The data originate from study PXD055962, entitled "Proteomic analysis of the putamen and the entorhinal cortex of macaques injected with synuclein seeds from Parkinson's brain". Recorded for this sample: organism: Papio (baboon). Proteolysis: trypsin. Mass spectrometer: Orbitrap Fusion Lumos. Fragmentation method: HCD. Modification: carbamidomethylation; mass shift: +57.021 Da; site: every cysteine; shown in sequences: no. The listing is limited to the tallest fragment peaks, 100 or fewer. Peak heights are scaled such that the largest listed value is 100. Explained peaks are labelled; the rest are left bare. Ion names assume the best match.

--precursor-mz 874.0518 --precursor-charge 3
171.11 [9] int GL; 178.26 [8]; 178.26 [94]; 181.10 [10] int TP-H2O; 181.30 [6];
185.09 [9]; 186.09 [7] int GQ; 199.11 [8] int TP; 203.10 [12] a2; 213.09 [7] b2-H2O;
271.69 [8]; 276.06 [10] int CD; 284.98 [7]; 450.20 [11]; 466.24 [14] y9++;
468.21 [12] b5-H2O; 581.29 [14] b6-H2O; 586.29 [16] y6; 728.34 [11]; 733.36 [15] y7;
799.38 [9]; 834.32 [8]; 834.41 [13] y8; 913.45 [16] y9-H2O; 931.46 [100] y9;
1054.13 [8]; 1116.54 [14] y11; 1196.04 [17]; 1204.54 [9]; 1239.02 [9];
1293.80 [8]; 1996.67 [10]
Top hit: ETPTGLTEEAACDEGQPTFGSSAHK (confidence 60%)